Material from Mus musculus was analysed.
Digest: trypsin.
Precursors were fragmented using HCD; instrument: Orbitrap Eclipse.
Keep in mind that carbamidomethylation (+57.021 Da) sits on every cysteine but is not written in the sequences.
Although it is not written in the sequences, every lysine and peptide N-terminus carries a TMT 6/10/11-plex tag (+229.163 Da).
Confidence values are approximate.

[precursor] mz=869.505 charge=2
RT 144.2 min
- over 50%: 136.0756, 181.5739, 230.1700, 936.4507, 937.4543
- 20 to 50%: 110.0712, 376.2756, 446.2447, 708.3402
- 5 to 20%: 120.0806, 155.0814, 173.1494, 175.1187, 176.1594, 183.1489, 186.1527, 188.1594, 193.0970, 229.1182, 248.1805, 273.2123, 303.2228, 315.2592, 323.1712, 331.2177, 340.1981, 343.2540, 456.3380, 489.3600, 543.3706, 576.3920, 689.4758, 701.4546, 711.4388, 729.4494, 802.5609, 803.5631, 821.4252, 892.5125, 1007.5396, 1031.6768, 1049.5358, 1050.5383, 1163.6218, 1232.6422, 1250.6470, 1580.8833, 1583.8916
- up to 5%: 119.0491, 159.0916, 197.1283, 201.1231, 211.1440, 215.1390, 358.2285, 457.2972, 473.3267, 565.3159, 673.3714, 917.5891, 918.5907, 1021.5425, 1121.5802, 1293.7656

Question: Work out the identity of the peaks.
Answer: 376.2756 y1 +K; 489.3600 y2 +L; 576.3920 y3 +S; 689.4758 y4 +I; 802.5609 y5 +I; 917.5891 y6 +D; 331.2177 b1 +T; 446.2447 b2 +D; 708.3402 b4 +FD; 821.4252 b5 +L; 936.4507 b6 +D; 1049.5358 b7 +I; 303.2228 a1; 565.3159 a3; 1021.5425 a7; 120.0806 imm(F); 230.1700 tag ion; 937.4543 b6 13C; 1050.5383 b7 13C

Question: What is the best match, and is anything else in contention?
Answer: TDFDLDIISLK
Confidence: very strong, 99%
Other possibilities: none in contention

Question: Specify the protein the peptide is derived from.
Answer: Glutamate receptor ionotropic, kainate 3 (Grik3, B1AS29), residues 388 to 398.

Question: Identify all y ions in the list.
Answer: y1, y2, y3, y4, y5 and y6.

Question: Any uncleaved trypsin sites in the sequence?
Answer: Count: 0.

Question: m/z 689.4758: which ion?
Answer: The peak at m/z 689.4758 is y4: the last 4 residues (ISLK), charge 1+.